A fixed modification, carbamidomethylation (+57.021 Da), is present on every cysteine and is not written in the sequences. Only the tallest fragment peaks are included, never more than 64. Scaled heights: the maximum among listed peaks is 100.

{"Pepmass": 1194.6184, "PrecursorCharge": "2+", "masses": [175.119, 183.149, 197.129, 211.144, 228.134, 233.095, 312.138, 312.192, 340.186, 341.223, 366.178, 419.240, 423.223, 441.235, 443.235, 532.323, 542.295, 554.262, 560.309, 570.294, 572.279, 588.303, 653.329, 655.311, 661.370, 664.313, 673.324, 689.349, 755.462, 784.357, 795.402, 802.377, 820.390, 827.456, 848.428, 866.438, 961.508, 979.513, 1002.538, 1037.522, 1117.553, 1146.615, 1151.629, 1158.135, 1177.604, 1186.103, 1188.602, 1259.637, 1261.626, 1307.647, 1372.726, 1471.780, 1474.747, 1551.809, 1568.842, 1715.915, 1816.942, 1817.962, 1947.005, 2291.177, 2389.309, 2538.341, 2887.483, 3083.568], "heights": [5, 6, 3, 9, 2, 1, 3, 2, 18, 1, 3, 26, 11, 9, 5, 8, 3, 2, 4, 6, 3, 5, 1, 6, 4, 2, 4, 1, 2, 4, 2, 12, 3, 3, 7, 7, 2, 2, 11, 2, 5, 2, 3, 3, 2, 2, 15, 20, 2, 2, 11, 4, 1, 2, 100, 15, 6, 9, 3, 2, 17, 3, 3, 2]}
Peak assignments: {"175.119": "y1", "419.240": "y3", "532.323": "y4", "661.370": "y5", "1002.538": "y8", "1117.553": "y9", "1188.602": "y10", "1259.637": "y11", "1372.726": "y12", "1471.780": "y13", "1568.842": "y14", "1715.915": "y15", "1816.942": "y16", "233.095": "b2", "443.235": "b4", "572.279": "b5", "673.324": "b6", "820.390": "b7", "1551.809": "y14-NH3", "312.138": "b3-H2O", "554.262": "b5-H2O", "655.311": "b6-H2O", "802.377": "b7-H2O", "1186.103": "precursor-NH3++", "183.149": "int(PL-CO)", "197.129": "int(PV)", "211.144": "int(PL)", "312.192": "int(TPL)", "340.186": "int(PLE)", "441.235": "int(TPLE)", "588.303": "int(PLETF)"}
Candidates, best first:
* MTPLETFPVLAADQNVEIPFR [99%]
Molecular formula: C109H170N26O32S
Calculated mass: 2387.2195 Da
Precursor mass error: +1.1 ppm
Intensity explained: 73%
Protein match: beta-N-acetylhexosaminidase (NEMVEDRAFT_v1g241973, A7S0E8)
Organism: Nematostella vectensis
Order not shown by the fragments: M1-T2, P3-L4, Q14-V16, P19-F20

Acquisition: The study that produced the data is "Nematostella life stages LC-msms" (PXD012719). The specimen is from Nematostella vectensis. Digestion enzyme: trypsin. Measured on Q Exactive. These are deconvoluted peaks, so an ion of higher charge, the precursor included, can appear at its 1+ m/z.